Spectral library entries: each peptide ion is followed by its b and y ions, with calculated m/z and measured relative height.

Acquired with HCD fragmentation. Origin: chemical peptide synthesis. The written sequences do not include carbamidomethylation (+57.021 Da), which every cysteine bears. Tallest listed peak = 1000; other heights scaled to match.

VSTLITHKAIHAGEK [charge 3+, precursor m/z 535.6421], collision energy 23
m_z 753.425; intensity 897; id y14^2
m_z 729.907; intensity 68; id b14^2
m_z 725.394; intensity 31; id y7
m_z 709.909; intensity 1000; id y13^2
m_z 659.385; intensity 190; id y12^2
m_z 654.357; intensity 32; id y6
m_z 602.844; intensity 281; id y11^2
m_z 546.301; intensity 189; id y10^2
m_z 541.273; intensity 59; id y5
m_z 532.827; intensity 30; id b10^2
m_z 495.778; intensity 37; id y9^2
m_z 476.285; intensity 21; id b9^2
m_z 427.248; intensity 25; id y8^2
m_z 404.214; intensity 30; id y4
m_z 401.239; intensity 43; id b4
m_z 288.155; intensity 22; id b3
m_z 271.140; intensity 34; id y5^2
m_z 187.108; intensity 290; id b2
m_z 147.113; intensity 65; id y1

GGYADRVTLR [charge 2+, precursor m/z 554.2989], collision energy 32
m_z 933.479; intensity 276; id b9
m_z 820.395; intensity 150; id b8
m_z 719.347; intensity 47; id b7
m_z 644.420; intensity 9; id y5
m_z 620.279; intensity 80; id b6
m_z 525.788; intensity 25; id y9^2
m_z 497.277; intensity 35; id y8^2
m_z 488.319; intensity 160; id y4
m_z 464.178; intensity 16; id b5
m_z 415.746; intensity 36; id y7^2
m_z 410.701; intensity 26; id b8^2
m_z 389.251; intensity 116; id y3
m_z 380.227; intensity 32; id y6^2
m_z 349.151; intensity 39; id b4
m_z 322.714; intensity 1000; id y5^2
m_z 288.203; intensity 62; id y2
m_z 278.114; intensity 220; id b3
m_z 175.119; intensity 630; id y1
m_z 115.050; intensity 19; id b2

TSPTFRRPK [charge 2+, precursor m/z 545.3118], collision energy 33
m_z 846.458; intensity 209; id b7
m_z 494.788; intensity 331; id y8^2
m_z 472.259; intensity 514; id b8^2
m_z 451.272; intensity 1000; id y7^2
m_z 423.733; intensity 921; id b7^2
m_z 244.166; intensity 404; id y2
m_z 189.087; intensity 592; id b2
m_z 147.113; intensity 601; id y1

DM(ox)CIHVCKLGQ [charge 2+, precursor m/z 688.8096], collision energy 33
m_z 1114.550; intensity 60; id y9
m_z 1060.437; intensity 86; id b8
m_z 954.519; intensity 63; id y8
m_z 932.342; intensity 102; id b7
m_z 841.435; intensity 443; id y7
m_z 772.312; intensity 136; id b6
m_z 704.376; intensity 243; id y6
m_z 673.243; intensity 241; id b5
m_z 631.296; intensity 79; id y10^2
m_z 615.775; intensity 57; id b10^2
m_z 605.308; intensity 390; id y5
m_z 587.264; intensity 94; id b9^2
m_z 557.778; intensity 148; id y9^2
m_z 536.184; intensity 55; id b4
m_z 530.722; intensity 42; id b8^2
m_z 477.763; intensity 51; id y8^2
m_z 445.277; intensity 199; id y4
m_z 423.100; intensity 365; id b3
m_z 421.221; intensity 214; id y7^2
m_z 317.182; intensity 88; id y3
m_z 263.070; intensity 347; id b2
m_z 204.098; intensity 377; id y2
m_z 147.076; intensity 1000; id y1